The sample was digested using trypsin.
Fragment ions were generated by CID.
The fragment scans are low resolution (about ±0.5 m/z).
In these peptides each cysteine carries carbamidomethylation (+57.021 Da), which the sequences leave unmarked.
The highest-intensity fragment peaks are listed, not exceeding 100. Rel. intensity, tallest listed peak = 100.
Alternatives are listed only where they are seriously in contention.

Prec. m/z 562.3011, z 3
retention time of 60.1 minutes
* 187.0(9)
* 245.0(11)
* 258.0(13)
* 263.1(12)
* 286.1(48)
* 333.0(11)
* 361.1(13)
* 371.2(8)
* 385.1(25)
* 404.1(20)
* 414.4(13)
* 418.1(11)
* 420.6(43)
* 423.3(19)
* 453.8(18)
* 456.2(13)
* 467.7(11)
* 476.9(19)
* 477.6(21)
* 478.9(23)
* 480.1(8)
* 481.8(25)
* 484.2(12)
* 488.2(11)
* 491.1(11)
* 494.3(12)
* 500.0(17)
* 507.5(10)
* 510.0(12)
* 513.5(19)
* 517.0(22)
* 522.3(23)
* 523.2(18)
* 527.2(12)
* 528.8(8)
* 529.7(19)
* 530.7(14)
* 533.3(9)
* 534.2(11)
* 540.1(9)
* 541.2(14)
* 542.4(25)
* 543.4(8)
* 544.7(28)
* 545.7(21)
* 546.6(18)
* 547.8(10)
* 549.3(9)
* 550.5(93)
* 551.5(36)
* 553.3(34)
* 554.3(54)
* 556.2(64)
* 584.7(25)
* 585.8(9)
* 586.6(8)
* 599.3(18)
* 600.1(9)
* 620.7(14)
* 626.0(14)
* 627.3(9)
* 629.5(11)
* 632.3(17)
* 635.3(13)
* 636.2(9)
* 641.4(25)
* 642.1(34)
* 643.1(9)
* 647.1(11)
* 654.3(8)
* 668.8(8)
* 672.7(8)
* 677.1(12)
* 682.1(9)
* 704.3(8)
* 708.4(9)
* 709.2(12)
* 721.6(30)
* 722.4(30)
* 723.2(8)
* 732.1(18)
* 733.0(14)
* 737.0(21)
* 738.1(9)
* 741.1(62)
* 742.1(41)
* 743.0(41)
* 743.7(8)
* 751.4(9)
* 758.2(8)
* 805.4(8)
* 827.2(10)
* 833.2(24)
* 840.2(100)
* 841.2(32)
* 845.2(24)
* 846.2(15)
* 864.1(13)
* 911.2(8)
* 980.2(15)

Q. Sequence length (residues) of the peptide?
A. Peptide length = 16 residues.

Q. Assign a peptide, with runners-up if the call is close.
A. ADQIQNAVINTIAEGK, probability 0.99

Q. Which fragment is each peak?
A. 187.0 = b2 or y2-NH3, 333.0 = y3, 404.1 = y4, 420.6 = b8++, 423.3 = y8++, 517.0 = y5, 534.2 = b10++, 584.7 = b11++, 629.5 = y12++, 641.4 = b12++, 732.1 = y7, 741.1 = b7 or b14++, 840.2 = b8, 841.2 = b8 M+1, 845.2 = y8, 846.2 = y8 M+1

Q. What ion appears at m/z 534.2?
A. The ion b10++ gives the peak at m/z 534.2; it corresponds to the first 10 residues (ADQIQNAVIN), charge 2+.

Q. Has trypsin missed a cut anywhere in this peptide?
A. No site was missed.

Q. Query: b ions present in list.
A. b8, b10, b11 and b12.